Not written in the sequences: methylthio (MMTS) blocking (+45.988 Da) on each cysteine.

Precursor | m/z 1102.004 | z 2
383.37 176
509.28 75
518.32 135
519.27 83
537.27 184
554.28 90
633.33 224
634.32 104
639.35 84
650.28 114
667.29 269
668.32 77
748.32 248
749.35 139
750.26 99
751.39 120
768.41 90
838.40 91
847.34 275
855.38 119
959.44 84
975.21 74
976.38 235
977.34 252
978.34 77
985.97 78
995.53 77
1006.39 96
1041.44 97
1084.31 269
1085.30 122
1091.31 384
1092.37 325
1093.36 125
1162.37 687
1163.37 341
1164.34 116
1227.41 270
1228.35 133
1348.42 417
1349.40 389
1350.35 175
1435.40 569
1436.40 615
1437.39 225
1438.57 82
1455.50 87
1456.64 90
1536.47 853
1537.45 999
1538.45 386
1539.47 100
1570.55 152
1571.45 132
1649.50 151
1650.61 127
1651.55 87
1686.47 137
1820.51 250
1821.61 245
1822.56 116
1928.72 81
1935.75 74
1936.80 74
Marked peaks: {"518.32": "y4", "633.33": "y5 +D", "748.32": "y6 +D", "847.34": "y7 +V", "976.38": "y8 +E", "1091.31": "y9 +D", "1162.37": "y10 +A", "1348.42": "y11 +W", "1435.40": "y12 +S", "1536.47": "y13 +T", "1649.50": "y14 +I", "1820.51": "y16 +GN", "1935.75": "y17 +D", "554.28": "b6", "667.29": "b7 +I", "768.41": "b8 +T", "855.38": "b9 +S", "1041.44": "b10 +W", "1227.41": "b12 +AD", "1455.50": "b14 +EV", "1570.55": "b15 +D", "537.27": "b6-NH3", "650.28": "b7-NH3", "751.39": "b8-NH3", "838.40": "b9-NH3", "639.35": "a7", "959.44": "y17-H2O++ or y8-NH3", "634.32": "y5 13C", "668.32": "b7 13C", "749.35": "y6 13C", "1092.37": "y9 13C", "1163.37": "y10 13C", "1228.35": "b12 13C", "1349.40": "y11 13C", "1436.40": "y12 13C", "1456.64": "b14 13C", "1537.45": "y13 13C", "1571.45": "b15 13C", "1650.61": "y14 13C", "1821.61": "y16 13C", "1936.80": "y17 13C"}
First choice: PVADGNITSWADEVDDIEEK
Chance of being right: 99%
Monoisotopic mass: 2201.9964 Da | Bonds covered: 13 of 19 | Protein's organism: Bemisia tabaci | Measured neutral mass: 2201.993 Da

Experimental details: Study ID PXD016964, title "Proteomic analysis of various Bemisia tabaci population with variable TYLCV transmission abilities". The analysed material came from Bemisia tabaci. The sample: material: whole adult insects; medium: cotton seedlings. Digestion was done with trypsin. Run on LTQ Orbitrap Velos. MS2 resolution: low (0.5 m/z tolerance).